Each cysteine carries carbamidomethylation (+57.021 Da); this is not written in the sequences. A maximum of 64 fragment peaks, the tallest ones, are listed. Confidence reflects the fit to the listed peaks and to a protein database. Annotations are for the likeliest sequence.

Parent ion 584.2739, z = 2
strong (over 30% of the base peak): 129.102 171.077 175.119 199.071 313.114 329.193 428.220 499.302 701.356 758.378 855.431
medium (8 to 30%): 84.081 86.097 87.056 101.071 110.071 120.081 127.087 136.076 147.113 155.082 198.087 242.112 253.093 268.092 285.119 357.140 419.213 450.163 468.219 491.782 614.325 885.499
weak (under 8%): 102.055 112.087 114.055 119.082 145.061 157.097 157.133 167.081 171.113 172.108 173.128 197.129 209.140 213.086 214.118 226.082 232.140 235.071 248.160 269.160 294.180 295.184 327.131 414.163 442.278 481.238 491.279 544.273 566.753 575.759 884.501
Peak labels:
y1: 175.119
y2: 232.140
y3: 329.193
y4: 442.278
y5: 499.302
y6: 614.325
y7: 701.356
y8: 758.378
y9: 855.431
y9^2: 428.220
b2: 199.071
b3: 313.114
y9-18^2: 419.213
b5-17: 450.163
a1: 114.055
a2: 171.077
a3: 285.119
p-17^2: 575.759
int PG-28: 127.087
int GS: 145.061
int PG: 155.082
int GL: 171.113
int PGS: 242.112
int PGSD: 357.140
int PGSDG: 414.163
Imm-L/I: 86.097
Imm-N: 87.056
Imm-R-17: 112.087
Matches: {"[Delta:H(2)C(2)]-DGNPGSDGLPGR": 0.90}
Monoisotopic mass: 1166.5316 Da; Precursor mass error: +1.4 ppm; Explained intensity: 73%; Bonds covered: 10 of 11; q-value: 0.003; From protein: Collagen type III alpha 1 chain (COL3A1, A0A8C0MYN9); Residues: 1013-1024; Taxon: Canis lupus; Neutral mass: 1166.533 Da

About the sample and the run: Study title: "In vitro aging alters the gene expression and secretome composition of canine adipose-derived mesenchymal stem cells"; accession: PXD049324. In terms of species, the sample is from Canis lupus familiaris. Experimental condition: strain: adipose-derived mesenchymal stem cells; material: secretome (conditioned culture medium); health: healthy donor; medium: serum-free DMEM low glucose, 48 h; extract: TCA/deoxycholate protein precipitation, trypsin digest. Proteins were subjected to digestion with trypsin. Instrument of acquisition: Q Exactive Plus.